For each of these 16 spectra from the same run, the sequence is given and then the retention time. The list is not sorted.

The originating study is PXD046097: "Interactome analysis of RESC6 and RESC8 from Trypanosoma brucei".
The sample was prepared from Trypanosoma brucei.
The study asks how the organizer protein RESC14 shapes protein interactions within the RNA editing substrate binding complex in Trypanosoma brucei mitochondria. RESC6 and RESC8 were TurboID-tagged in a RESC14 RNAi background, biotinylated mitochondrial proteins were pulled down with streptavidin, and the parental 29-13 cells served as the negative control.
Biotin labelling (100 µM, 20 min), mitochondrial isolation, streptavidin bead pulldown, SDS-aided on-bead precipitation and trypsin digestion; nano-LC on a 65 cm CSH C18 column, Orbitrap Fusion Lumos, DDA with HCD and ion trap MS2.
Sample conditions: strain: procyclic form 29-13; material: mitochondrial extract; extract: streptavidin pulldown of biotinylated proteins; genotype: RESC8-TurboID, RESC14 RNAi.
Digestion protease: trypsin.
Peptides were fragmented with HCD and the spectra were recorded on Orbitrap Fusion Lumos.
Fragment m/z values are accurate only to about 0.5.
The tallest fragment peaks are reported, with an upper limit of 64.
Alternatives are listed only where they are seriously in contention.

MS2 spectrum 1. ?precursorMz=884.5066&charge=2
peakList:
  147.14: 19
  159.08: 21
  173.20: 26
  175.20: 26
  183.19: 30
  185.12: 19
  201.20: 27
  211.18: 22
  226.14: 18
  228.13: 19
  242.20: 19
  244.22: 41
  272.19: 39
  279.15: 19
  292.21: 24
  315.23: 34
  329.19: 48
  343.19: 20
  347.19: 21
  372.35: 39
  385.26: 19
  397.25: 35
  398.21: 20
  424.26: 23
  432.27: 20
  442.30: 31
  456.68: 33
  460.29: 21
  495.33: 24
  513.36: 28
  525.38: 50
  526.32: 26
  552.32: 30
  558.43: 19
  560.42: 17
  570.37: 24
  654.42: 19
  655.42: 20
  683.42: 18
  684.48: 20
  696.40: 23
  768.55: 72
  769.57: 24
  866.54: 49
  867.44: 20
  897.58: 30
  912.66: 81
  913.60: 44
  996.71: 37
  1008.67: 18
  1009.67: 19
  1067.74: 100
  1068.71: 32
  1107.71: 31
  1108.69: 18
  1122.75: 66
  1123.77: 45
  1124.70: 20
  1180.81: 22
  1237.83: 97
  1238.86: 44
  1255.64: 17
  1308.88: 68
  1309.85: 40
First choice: STTGLAGIAVEPLWKPK, probability 99%
Fragment annotation: y1 = 147.14, imm. W = 159.08, y2-H2O = 226.14, y2 = 244.22, b3-H2O = 272.19, b4-H2O = 329.19, b4 = 347.19, y3 = 372.35, a5 = 432.27, b5-H2O = 442.30, b5 = 460.29, b6-H2O = 513.36, y4 = 558.43, a7 = 560.42, b7-H2O = 570.37, b8-H2O = 683.42, y6 = 768.55, y6 iso1 = 769.57, y7 = 897.58, y8 = 996.71, y9 = 1067.74, y9 iso1 = 1068.71, y10 = 1180.81, y11 = 1237.83, y11 iso1 = 1238.86, y12 = 1308.88, y12 iso1 = 1309.85
tR = 55.8 min

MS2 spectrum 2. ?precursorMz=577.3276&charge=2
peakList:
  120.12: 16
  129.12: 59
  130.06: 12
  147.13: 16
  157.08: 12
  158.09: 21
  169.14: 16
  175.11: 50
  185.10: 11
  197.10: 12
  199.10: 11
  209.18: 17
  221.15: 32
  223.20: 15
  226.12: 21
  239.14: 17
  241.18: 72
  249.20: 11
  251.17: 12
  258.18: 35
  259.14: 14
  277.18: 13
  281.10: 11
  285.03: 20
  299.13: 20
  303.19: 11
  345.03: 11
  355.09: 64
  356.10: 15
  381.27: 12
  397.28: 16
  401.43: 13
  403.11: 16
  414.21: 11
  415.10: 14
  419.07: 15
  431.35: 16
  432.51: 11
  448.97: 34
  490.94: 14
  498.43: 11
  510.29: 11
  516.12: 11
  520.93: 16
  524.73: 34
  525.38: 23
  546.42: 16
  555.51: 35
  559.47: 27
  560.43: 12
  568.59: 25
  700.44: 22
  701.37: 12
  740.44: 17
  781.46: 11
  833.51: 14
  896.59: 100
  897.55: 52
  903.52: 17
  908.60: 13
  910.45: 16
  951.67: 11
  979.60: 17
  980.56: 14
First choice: TRPVAQSPAAR, probability 99%
Fragment annotation: y1 = 175.11, b2-NH3 = 241.18, y5 2+ = 251.17, b2 = 258.18, b3 = 355.09, b3 iso1 = 356.10, y4-NH3 = 397.28, y4 = 414.21, y9 2+ = 448.97, b5 = 525.38, p-H2O 2+ = 568.59, y7 = 700.44, y7 iso1 = 701.37, b7 = 740.44, y8-H2O = 781.46, y9 = 896.59, y9 iso1 = 897.55, b9 = 908.60, b10 = 979.60, b10 iso1 = 980.56
tR = 19.2 min

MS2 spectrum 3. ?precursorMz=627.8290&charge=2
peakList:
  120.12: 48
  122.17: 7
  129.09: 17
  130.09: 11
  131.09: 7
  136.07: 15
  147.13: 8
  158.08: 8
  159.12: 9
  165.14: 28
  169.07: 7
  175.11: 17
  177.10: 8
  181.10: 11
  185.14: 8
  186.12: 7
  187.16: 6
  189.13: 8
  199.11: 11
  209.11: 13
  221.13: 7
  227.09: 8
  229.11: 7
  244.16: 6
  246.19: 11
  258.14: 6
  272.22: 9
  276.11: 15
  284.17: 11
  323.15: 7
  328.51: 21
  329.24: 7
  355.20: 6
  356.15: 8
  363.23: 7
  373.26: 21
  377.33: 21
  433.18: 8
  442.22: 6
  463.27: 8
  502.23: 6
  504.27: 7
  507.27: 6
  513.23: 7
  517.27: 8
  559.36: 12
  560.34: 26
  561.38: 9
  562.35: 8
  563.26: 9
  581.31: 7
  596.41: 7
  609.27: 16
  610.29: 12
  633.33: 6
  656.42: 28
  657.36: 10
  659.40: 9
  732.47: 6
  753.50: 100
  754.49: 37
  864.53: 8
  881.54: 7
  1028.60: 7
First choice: EPFQPPPVSTR, probability 99%
Fragment annotation: imm. F = 120.12, y1-NH3 = 158.08, y1 = 175.11, a2 = 199.11, b2-H2O = 209.11, b2 = 227.09, y2-H2O = 258.14, y2 = 276.11, b3-H2O = 356.15, y3 = 363.23, y7 2+ = 377.33, b4 = 502.23, y5 = 559.36, y10 2+ = 563.26, b5-H2O = 581.31, y6 = 656.42, y6 iso1 = 657.36, y7 = 753.50, y7 iso1 = 754.49, y8 = 881.54, y9 = 1028.60
tR = 38.5 min

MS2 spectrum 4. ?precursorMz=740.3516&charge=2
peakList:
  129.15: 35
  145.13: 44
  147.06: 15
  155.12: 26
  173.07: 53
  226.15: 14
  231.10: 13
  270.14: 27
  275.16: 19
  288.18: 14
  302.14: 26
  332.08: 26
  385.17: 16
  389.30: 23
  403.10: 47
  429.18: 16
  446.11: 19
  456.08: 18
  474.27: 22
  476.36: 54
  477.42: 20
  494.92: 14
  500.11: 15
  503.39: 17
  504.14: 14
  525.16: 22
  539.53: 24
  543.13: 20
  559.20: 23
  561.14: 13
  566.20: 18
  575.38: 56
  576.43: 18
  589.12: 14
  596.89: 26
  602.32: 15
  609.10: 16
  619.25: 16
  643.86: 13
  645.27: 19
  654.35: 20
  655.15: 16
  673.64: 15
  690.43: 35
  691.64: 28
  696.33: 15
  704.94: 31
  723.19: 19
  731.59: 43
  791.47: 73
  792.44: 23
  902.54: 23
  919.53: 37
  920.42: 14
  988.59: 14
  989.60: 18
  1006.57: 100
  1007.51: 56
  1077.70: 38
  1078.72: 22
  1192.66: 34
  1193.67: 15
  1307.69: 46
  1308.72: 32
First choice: ATDDASQTDVSNKK, probability 99%
Fragment annotation: y1-H2O = 129.15, a2 = 145.13, y1 = 147.06, b2-H2O = 155.12, b2 = 173.07, b3-H2O = 270.14, y2 = 275.16, b3 = 288.18, b4-H2O = 385.17, y3 = 389.30, b4 = 403.10, b5 = 474.27, y4 = 476.36, y4 iso1 = 477.42, y10 2+ = 539.53, b6 = 561.14, y5 = 575.38, y5 iso1 = 576.43, y11 2+ = 596.89, y12 2+ = 654.35, y6 = 690.43, y13 2+ = 704.94, p-H2O 2+ = 731.59, y7 = 791.47, y7 iso1 = 792.44, y8-NH3 = 902.54, y8 = 919.53, y8 iso1 = 920.42, y9-H2O = 988.59, y9 = 1006.57, y9 iso1 = 1007.51, y10 = 1077.70, y10 iso1 = 1078.72, y11 = 1192.66, y11 iso1 = 1193.67, y12 = 1307.69, y12 iso1 = 1308.72
tR = 17.1 min

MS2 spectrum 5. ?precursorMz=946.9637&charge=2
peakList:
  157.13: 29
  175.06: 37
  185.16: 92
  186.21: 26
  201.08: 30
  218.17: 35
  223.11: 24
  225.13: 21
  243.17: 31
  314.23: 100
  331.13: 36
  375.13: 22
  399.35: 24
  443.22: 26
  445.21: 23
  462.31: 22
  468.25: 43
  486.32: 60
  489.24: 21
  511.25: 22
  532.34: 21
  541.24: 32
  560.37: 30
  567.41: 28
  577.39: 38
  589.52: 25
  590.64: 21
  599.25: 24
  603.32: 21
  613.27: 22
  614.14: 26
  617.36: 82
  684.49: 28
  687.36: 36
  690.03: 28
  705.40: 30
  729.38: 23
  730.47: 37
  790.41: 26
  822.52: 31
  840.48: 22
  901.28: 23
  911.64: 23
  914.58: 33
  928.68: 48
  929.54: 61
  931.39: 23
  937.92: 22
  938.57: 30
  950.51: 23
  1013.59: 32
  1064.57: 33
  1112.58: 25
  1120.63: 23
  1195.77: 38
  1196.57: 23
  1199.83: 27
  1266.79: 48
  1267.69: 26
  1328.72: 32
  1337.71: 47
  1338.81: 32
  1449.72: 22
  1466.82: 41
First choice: IAELEAAMNEHSHELAK, probability 99%
Fragment annotation: a2 = 157.13, b2 = 185.16, y2 = 218.17, b3 = 314.23, a4 = 399.35, y4-NH3 = 443.22, y10-H2O 2+ = 589.52, y6 = 684.49, y14 2+ = 790.41, p-H2O 2+ = 937.92, y8 = 950.51, y9 = 1064.57, y10 = 1195.77, y11 = 1266.79, y11 iso1 = 1267.69, y12 = 1337.71, y12 iso1 = 1338.81, y13-NH3 = 1449.72, y13 = 1466.82
tR = 38.5 min

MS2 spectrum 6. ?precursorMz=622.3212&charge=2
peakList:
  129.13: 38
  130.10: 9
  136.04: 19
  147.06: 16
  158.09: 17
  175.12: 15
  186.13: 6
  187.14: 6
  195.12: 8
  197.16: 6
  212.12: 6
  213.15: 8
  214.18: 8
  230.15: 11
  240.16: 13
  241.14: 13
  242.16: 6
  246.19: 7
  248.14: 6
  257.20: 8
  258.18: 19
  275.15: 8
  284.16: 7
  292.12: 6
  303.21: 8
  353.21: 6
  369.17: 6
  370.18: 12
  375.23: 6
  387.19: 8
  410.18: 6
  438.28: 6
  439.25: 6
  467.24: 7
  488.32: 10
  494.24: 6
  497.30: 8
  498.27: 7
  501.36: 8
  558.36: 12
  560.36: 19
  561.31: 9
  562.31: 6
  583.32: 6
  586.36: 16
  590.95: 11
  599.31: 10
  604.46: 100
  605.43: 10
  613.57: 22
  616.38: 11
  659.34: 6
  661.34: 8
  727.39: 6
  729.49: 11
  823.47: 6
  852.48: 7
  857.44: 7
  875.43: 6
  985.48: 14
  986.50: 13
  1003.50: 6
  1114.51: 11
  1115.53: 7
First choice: QEEQIQNVQK, probability 99%
Fragment annotation: y1-H2O = 129.13, y1 = 147.06, a2 = 230.15, b2-H2O = 240.16, b2-NH3 = 241.14, y2-H2O = 257.20, b2 = 258.18, y2 = 275.15, b3-H2O = 369.17, b3-NH3 = 370.18, b3 = 387.19, y4 = 488.32, b4-H2O = 497.30, y9 2+ = 558.36, y5-NH3 = 599.31, p-H2O 2+ = 613.57, y5 = 616.38, y6 = 729.49, b7-H2O = 852.48, y7 = 857.44
tR = 22.6 min

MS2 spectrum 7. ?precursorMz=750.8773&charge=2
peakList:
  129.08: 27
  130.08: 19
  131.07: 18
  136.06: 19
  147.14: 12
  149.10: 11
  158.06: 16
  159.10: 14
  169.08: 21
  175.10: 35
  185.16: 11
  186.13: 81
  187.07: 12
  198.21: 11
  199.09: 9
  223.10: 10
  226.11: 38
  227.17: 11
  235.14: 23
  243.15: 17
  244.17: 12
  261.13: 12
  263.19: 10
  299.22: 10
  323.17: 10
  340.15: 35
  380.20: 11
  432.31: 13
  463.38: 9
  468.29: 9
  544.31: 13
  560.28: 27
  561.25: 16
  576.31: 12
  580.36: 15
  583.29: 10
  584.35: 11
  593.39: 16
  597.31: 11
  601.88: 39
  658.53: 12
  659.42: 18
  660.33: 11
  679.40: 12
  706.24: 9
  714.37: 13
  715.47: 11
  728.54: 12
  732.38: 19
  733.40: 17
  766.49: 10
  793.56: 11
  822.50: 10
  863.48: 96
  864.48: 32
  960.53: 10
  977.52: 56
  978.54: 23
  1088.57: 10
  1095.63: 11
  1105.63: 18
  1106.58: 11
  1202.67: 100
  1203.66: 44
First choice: ANLPQNPGEYLER, probability 99%
Fragment annotation: imm. Y = 136.06, a2 or y1-NH3 = 158.06, b2-NH3 = 169.08, y1 = 175.10, b2 = 186.13, b3 = 299.22, y7 2+ = 432.31, y4 = 580.36, y10 2+ = 601.88, y11 2+ = 658.53, y6 = 766.49, y7 = 863.48, y7 iso1 = 864.48, y8-NH3 = 960.53, y8 = 977.52, y8 iso1 = 978.54, y9-NH3 = 1088.57, y9 = 1105.63, y9 iso1 = 1106.58, y10 = 1202.67, y10 iso1 = 1203.66
tR = 45.6 min

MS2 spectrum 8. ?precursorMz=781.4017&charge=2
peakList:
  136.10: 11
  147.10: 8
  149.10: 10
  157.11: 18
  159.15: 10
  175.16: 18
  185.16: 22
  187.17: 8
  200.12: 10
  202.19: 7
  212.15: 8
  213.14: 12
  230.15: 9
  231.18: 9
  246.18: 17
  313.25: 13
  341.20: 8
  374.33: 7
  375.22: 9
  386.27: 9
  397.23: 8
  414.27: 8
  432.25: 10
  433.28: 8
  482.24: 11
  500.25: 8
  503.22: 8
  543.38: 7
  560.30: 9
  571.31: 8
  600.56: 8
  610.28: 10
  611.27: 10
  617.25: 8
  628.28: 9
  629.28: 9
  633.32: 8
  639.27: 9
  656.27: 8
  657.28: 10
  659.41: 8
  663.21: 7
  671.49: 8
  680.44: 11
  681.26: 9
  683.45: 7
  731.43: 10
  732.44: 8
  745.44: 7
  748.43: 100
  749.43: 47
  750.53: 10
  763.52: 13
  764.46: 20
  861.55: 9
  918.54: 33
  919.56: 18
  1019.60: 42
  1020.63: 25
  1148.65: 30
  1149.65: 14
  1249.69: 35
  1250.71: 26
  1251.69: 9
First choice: LAQTETGIPFEEAR, probability 99%
Fragment annotation: a2 or y1-H2O = 157.11, y1 = 175.16, b2 = 185.16, y2 = 246.18, b3 = 313.25, y3 = 375.22, a4 = 386.27, b4-NH3 = 397.23, b4 = 414.27, b5 = 543.38, y5-H2O = 633.32, b7-H2O = 683.45, y6-NH3 = 731.43, y6 = 748.43, y6 iso1 = 749.43, y7 = 861.55, y8 = 918.54, y8 iso1 = 919.56, y9 = 1019.60, y9 iso1 = 1020.63, y10 = 1148.65, y10 iso1 = 1149.65, y11 = 1249.69, y11 iso1 = 1250.71
tR = 46.2 min

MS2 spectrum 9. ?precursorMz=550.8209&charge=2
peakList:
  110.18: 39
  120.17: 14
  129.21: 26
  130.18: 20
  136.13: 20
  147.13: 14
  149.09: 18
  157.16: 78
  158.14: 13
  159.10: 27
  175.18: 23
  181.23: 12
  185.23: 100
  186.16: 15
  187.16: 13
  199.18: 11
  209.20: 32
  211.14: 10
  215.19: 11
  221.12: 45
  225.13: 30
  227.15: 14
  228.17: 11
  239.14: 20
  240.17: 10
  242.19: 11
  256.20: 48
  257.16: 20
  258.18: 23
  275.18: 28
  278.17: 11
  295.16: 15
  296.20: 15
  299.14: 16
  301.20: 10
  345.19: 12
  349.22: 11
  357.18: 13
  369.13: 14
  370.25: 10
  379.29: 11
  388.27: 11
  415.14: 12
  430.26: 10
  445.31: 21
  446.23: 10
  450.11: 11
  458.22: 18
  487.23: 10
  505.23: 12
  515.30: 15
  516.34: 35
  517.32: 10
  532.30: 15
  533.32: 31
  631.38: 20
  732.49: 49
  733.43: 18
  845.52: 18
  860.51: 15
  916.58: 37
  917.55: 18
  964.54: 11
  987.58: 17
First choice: LAALTDAGIQK, probability 99%
Fragment annotation: y1 = 147.13, a2 = 157.16, b2 = 185.23, b3 = 256.20, y2-NH3 = 258.18, y2 = 275.18, y3 = 388.27, y4 = 445.31, y5 = 516.34, y5 iso1 = 517.32, y6 = 631.38, y7 = 732.49, y7 iso1 = 733.43, y8 = 845.52, y9 = 916.58, y9 iso1 = 917.55, y10 = 987.58
tR = 38.6 min

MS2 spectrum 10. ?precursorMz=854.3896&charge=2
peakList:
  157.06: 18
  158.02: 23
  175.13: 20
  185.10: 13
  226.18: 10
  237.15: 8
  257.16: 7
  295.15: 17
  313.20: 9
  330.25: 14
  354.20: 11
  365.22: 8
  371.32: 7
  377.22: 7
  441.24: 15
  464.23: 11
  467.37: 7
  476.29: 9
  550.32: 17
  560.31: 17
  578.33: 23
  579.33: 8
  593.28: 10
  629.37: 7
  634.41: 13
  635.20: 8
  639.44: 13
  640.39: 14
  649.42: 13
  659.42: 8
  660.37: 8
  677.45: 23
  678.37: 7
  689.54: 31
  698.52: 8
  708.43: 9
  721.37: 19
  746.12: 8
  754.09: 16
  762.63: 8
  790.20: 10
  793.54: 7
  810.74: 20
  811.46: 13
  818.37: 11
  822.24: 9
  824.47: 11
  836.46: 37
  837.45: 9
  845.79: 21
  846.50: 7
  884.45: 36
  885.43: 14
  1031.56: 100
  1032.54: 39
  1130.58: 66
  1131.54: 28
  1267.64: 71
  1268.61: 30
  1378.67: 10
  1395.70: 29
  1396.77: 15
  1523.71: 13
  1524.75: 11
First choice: SPQQHVFYQEC(+57.02)ER, probability 99%
Fragment annotation: a2 or y1-H2O = 157.06, y1 = 175.13, b2 = 185.10, b3-H2O = 295.15, b3 = 313.20, b4 = 441.24, y3 = 464.23, a5 = 550.32, b5-H2O = 560.31, b5 = 578.33, b5 iso1 = 579.33, y4 = 593.28, y9 2+ = 634.41, a6 = 649.42, b6-H2O = 659.42, b6 = 677.45, b6 iso1 = 678.37, y10-H2O 2+ = 689.54, y10 2+ = 698.52, y5 = 721.37, y11 2+ = 762.63, b7 = 824.47, p-H2O 2+ = 845.79, y6 = 884.45, y6 iso1 = 885.43, y7 = 1031.56, y7 iso1 = 1032.54, y8 = 1130.58, y8 iso1 = 1131.54, y9 = 1267.64, y9 iso1 = 1268.61, y10-NH3 = 1378.67, y10 = 1395.70, y10 iso1 = 1396.77, y11 = 1523.71, y11 iso1 = 1524.75
tR = 29.1 min

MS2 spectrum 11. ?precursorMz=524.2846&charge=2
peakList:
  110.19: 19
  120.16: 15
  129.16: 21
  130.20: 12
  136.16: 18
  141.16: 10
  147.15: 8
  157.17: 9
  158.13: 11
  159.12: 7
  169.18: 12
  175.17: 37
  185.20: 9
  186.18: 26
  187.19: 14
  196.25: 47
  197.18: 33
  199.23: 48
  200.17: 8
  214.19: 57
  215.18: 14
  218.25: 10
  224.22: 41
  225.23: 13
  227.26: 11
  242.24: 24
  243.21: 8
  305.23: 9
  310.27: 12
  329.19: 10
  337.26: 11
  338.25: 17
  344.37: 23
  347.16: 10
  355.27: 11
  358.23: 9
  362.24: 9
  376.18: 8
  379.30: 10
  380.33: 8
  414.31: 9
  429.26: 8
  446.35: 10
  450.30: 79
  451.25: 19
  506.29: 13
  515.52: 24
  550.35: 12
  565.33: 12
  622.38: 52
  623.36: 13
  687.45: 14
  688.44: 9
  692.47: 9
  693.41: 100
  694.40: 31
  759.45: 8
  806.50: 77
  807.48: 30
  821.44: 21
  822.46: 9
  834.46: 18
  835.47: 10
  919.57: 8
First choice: QLIAGDAGFR, probability 99%
Fragment annotation: imm. F = 120.16, y1-H2O = 157.17, y1-NH3 = 158.13, y1 = 175.17, a2 = 214.19, b2-H2O = 224.22, b2 = 242.24, y2-NH3 = 305.23, b3-H2O = 337.26, b3-NH3 = 338.25, b3 = 355.27, y3-NH3 = 362.24, y3 = 379.30, y4 = 450.30, y4 iso1 = 451.25, p-H2O 2+ = 515.52, y5 = 565.33, y6 = 622.38, y6 iso1 = 623.36, y7 = 693.41, y7 iso1 = 694.40, y8 = 806.50, y8 iso1 = 807.48, y9 = 919.57
tR = 40.4 min

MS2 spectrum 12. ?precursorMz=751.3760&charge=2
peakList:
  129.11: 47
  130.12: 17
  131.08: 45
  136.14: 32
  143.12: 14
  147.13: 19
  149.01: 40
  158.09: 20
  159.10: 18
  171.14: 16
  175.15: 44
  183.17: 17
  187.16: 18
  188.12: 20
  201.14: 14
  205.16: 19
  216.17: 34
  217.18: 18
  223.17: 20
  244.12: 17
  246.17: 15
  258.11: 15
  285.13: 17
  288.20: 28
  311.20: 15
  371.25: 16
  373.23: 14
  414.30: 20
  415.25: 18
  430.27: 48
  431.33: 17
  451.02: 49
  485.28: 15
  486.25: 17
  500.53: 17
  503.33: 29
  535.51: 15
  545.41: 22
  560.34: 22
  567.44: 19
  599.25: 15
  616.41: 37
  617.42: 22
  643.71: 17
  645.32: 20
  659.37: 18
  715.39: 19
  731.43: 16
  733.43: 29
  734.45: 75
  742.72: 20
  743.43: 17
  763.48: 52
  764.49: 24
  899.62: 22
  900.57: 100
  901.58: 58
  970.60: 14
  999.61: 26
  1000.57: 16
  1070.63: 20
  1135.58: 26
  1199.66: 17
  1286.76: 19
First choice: NTSEAVHFADAALR, probability 99%
Fragment annotation: y1 = 175.15, a2 = 188.12, b2 = 216.17, b3-H2O = 285.13, y2 = 288.20, b4-H2O = 414.30, y4 = 430.27, y4 iso1 = 431.33, y8 2+ = 451.02, b5-H2O = 485.28, b5-NH3 = 486.25, y9 2+ = 500.53, b5 = 503.33, y5 = 545.41, y6 = 616.41, p-H2O 2+ = 742.72, y7 = 763.48, y7 iso1 = 764.49, y8 = 900.57, y8 iso1 = 901.58, y9 = 999.61, y9 iso1 = 1000.57, y10 = 1070.63, y11 = 1199.66, y12 = 1286.76
tR = 42.5 min

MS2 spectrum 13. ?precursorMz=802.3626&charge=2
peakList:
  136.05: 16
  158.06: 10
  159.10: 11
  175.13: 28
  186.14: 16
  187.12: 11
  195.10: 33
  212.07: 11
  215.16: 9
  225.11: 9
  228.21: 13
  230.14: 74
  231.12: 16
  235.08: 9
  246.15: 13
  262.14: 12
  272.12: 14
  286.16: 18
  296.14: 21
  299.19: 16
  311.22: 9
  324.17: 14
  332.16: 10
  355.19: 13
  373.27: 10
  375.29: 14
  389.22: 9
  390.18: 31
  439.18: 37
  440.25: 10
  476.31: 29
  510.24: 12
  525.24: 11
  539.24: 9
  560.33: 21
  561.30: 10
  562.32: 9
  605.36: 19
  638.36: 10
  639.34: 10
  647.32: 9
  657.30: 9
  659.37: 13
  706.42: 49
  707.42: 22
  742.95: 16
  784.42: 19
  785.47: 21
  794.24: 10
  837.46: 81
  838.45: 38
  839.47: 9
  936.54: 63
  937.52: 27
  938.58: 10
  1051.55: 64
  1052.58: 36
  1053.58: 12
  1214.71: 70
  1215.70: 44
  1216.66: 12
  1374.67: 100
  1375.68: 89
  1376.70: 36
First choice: TQC(+57.02)YDVMTETLSR, probability 99%
Fragment annotation: imm. Y = 136.05, y1-NH3 = 158.06, y1 = 175.13, b2-H2O = 212.07, b2 = 230.14, y2 = 262.14, b3-NH3 = 373.27, y3 = 375.29, b3 = 390.18, y4 = 476.31, a4 = 525.24, y5 = 605.36, y6 = 706.42, y6 iso1 = 707.42, y7 = 837.46, y7 iso1 = 838.45, y8 = 936.54, y8 iso1 = 937.52, y9 = 1051.55, y9 iso1 = 1052.58, y10 = 1214.71, y10 iso1 = 1215.70, y11 = 1374.67, y11 iso1 = 1375.68
tR = 46.9 min

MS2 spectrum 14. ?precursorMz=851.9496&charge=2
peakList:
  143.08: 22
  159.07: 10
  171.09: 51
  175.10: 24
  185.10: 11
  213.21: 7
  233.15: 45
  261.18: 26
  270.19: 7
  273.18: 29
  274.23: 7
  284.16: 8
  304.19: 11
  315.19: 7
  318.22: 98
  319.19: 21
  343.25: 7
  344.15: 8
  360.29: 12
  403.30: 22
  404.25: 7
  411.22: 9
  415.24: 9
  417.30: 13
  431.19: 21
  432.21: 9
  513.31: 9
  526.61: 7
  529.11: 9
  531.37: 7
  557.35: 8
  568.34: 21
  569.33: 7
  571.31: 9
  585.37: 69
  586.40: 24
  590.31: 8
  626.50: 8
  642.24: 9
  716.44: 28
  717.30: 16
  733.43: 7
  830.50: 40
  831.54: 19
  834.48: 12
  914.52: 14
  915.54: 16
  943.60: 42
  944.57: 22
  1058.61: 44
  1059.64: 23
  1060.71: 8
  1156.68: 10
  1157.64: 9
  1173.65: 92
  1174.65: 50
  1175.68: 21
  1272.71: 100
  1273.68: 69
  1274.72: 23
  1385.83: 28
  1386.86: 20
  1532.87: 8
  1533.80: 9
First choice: AVFIVDDLNMPALER, probability 99%
Fragment annotation: a2 = 143.08, b2 = 171.09, y1 = 175.10, y2 = 304.19, b3 = 318.22, a4 = 403.30, y3 = 417.30, b4 = 431.19, b4 iso1 = 432.21, y5-NH3 = 568.34, y5-NH3 iso1 = 569.33, y5 = 585.37, y5 iso1 = 586.40, y6 = 716.44, y6 iso1 = 717.30, y7 = 830.50, y7 iso1 = 831.54, y8 = 943.60, y8 iso1 = 944.57, y9 = 1058.61, y9 iso1 = 1059.64, y10-NH3 = 1156.68, y10-NH3 iso1 = 1157.64, y10 = 1173.65, y10 iso1 = 1174.65, y11 = 1272.71, y11 iso1 = 1273.68, y12 = 1385.83, y12 iso1 = 1386.86, y13 = 1532.87
tR = 69.1 min

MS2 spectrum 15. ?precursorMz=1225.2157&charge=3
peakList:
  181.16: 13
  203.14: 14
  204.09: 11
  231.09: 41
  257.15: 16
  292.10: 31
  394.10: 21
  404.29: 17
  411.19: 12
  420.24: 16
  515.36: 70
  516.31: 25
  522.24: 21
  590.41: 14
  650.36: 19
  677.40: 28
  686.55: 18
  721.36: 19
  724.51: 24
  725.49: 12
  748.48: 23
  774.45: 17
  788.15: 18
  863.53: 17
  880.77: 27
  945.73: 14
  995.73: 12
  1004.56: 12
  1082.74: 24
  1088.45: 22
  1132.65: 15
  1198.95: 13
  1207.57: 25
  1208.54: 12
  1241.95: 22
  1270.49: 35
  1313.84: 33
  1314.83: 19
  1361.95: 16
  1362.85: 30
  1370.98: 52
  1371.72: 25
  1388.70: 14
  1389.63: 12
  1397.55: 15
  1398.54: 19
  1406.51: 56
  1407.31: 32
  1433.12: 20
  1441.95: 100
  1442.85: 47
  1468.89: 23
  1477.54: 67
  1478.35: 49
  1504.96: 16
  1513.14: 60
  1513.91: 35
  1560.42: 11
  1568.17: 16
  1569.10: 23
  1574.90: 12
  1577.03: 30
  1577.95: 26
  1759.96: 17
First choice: TEYQQAAAANSGSSGSSSTEGQGEQQQQQASGEKKE, probability 99%
Fragment annotation: a2 = 203.14, b2 = 231.09, b3 = 394.10, y3 = 404.29, y4-H2O = 515.36, y4-H2O iso1 = 516.31, b4 = 522.24, y5 = 590.41, b5 = 650.36, y6 = 677.40, b6 = 721.36, y7 = 748.48, b7-H2O = 774.45, y14 2+ = 788.15, b8 = 863.53, y16 2+ = 880.77, y18 2+ = 995.73, y9 = 1004.56, y20 2+ = 1082.74, y10 = 1132.65, b25 2+ = 1207.57, y24 2+ = 1241.95, y25 2+ = 1270.49, y26 2+ = 1313.84, y27 2+ = 1370.98, y12-NH3 = 1371.72, y12 = 1388.70, y12 iso1 = 1389.63, y28 2+ = 1406.51, y29 2+ = 1441.95, y30 2+ = 1477.54, y31 2+ = 1513.14, y14 = 1574.90, y32 2+ = 1577.03, y16 = 1759.96
tR = 21.0 min

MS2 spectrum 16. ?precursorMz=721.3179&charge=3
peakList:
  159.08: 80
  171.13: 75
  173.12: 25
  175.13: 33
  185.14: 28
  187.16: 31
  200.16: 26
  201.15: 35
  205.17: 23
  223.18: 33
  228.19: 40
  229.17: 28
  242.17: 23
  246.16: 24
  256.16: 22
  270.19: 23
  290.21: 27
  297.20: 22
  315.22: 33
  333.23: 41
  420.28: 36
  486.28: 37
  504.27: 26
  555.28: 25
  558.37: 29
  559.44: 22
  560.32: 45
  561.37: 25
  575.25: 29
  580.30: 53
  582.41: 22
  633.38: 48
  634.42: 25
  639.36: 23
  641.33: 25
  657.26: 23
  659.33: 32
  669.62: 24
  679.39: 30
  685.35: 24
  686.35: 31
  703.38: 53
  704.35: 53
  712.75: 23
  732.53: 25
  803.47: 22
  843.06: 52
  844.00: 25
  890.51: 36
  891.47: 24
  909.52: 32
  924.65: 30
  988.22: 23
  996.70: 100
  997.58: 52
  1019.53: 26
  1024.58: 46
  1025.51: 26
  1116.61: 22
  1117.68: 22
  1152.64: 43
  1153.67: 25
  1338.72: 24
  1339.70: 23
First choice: AVGSYGC(+57.02)EWKDTEVC(+57.02)SWK, probability 99%
Fragment annotation: imm. W = 159.08, b2 = 171.13, a3 = 200.16, b3 = 228.19, b4-H2O = 297.20, b4 = 315.22, y2 = 333.23, y3 = 420.28, y4 = 580.30, y5 = 679.39, y13 2+ = 843.06, y7 = 909.52, y14 2+ = 924.65, y16 2+ = 996.70, y8 = 1024.58, y8 iso1 = 1025.51, y9 = 1152.64, y9 iso1 = 1153.67, y10 = 1338.72, y10 iso1 = 1339.70
tR = 45.8 min